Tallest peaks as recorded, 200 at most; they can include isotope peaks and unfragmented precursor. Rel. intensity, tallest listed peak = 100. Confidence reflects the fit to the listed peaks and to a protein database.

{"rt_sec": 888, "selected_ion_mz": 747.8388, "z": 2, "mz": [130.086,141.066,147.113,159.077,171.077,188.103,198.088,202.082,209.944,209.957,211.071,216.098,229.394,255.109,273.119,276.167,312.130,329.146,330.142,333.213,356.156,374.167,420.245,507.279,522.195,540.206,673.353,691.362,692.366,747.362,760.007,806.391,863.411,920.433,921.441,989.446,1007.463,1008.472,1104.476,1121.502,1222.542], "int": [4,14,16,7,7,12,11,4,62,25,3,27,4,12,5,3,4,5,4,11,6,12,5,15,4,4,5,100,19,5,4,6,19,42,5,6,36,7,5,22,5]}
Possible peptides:
1. GTNTNSGGDPSSSSVK (prob. 0.99)
Chemical formula: C57H95N19O28 | Theoretical neutral mass: 1493.6594 Da | Bond coverage: 12 of 15 | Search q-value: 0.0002 | Observed mass: 1493.663 Da
Labelled peaks: 130.086 (y1-NH3), 141.066 (b2-H2O), 147.113 (y1), 159.077 (b2), 188.103 (internal-TN-CO), 198.088 (internal-TN-H2O), 202.082 (internal-NS), 216.098 (internal-TN), 255.109 (b3-H2O), 273.119 (b3), 312.130 (internal-NTN-H2O), 330.142 (internal-NTN), 333.213 (y3), 356.156 (b4-H2O), 374.167 (b4), 420.245 (y4), 507.279 (y5), 673.353 (y7-H2O), 691.362 (y7), 692.366 (y7 isotope), 806.391 (y8), 863.411 (y9), 920.433 (y10), 921.441 (y10 isotope), 989.446 (y11-H2O), 1007.463 (y11), 1008.472 (y11 isotope), 1104.476 (y12-NH3), 1121.502 (y12)

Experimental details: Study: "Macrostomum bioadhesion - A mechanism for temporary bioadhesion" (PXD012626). This one is from Macrostomum lignano. Sample details: strain: DV1; material: tail tissue; extract: deglycosylated. Peptides were generated by digestion with trypsin. MS2 spectra: HCD, acquired on Q Exactive.